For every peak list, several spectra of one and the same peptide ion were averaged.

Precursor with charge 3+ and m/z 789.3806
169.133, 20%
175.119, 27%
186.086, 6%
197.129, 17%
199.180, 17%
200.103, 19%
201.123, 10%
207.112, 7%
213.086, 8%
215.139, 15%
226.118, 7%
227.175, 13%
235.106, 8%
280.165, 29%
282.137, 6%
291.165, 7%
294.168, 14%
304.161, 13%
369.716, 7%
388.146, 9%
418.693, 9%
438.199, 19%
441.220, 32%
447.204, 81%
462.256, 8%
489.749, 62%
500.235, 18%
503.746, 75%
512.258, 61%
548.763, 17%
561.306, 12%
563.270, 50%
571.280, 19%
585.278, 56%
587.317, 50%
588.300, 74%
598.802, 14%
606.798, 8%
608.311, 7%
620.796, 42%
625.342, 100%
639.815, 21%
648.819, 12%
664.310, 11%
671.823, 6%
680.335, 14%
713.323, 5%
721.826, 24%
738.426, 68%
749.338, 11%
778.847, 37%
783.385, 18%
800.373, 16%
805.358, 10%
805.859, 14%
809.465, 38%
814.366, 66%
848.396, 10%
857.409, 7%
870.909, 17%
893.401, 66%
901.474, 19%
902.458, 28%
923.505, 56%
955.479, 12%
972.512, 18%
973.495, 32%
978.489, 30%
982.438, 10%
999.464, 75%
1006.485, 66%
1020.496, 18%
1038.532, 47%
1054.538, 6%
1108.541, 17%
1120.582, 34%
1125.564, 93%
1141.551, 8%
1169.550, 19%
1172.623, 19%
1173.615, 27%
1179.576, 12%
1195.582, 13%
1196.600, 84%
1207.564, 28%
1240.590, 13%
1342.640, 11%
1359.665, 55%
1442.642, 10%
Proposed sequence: HRGPDWSGIYASDN[Deamidated]AILAHER
Confidence: 99%
Modifications: deamidation on N14
Elemental formula: C103H152N32O33
Monoisotopic mass: 2365.1200 Da
Matched intensity: 47%
Protein: Asparagine synthetase B [glutamine-hydrolyzing] (asnB, P22106)
Location: 30-50
Identified fragments: y1 175.119 | IL-CO internal 199.180 | YA-CO internal 207.112 | PD internal 213.086 | IL internal 227.175 | YA internal 235.106 | b5++ 282.137 | b2 294.168 | y2 304.161 | y6++ 369.716 | b7++ 418.693 | b8-H2O++ 438.199 | y3 441.220 | b8++ 447.204 | b9++ 503.746 | y4 512.258 | b5 563.270 | b10++ 585.278 | y5-NH3 608.311 | b11++ 620.796 | y5 625.342 | b12++ 664.310 | y12-H2O++ 671.823 | b13++ 721.826 | y6 738.426 | b15-H2O++ 805.859 | y7 809.465 | b8 893.401 | a9 978.489 | y18-H2O++ 999.464 | b9 1006.485 | y10-H2O 1108.541 | a10 1141.551 | b10 1169.550 | y11-H2O 1179.576 | b11 1240.590 | y12-H2O 1342.640 | b13 1442.642

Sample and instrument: The sample under study is from Escherichia coli. The technique used to fragment the peptides was HCD.